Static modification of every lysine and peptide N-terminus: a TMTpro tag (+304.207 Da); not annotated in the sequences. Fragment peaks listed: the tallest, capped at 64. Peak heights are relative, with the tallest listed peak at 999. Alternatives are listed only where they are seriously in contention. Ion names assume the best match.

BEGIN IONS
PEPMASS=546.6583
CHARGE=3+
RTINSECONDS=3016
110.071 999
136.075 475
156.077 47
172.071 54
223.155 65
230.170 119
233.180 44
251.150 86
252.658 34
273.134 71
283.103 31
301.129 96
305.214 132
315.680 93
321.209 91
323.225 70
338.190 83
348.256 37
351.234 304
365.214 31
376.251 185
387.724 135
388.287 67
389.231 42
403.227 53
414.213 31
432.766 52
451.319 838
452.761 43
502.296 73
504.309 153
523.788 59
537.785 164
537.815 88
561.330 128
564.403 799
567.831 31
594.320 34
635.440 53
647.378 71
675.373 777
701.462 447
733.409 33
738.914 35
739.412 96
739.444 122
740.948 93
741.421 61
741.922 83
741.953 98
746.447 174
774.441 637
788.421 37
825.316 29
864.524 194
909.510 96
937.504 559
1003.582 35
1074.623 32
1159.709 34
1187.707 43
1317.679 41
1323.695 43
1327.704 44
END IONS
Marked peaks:
mz,ion
451.319,y(1)
564.403,y(2)
701.462,y(3)
351.234,y(3)^2
864.524,y(4)
432.766,y(4)^2
567.831,y(7)^2
376.251,b(1)
504.309,b(2)
561.330,b(3)
675.373,b(4)
774.441,b(5)
937.504,b(6)
537.785,b(7)^2
348.256,a(1)
647.378,a(4)
746.447,a(5)
909.510,a(6)
172.071,internal GN
223.155,internal HL-28
251.150,internal HL
273.134,internal YH-28
301.129,internal YH
414.213,internal YHL
110.071,Imm-H
136.075,Imm-Y
305.214,cleaved tag
Likeliest peptide: AQGNVYHLK (near certain, 99%)
Calculated monoisotopic mass: 1636.9546 Da
Precursor error: -0.9 ppm
Explained intensity: 77%
Bond coverage: 8 of 8
Protein: LIM domain transcription factor LMO4 (LMO4, P61968)
Observed mass: 1636.953 Da

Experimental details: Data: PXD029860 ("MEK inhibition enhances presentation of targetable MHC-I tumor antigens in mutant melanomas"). Sample origin: Homo sapiens. The sample: strain: SK-MEL-28; material: melanoma cells. Digestion: trypsin. Acquisition: HCD on Orbitrap Exploris 480.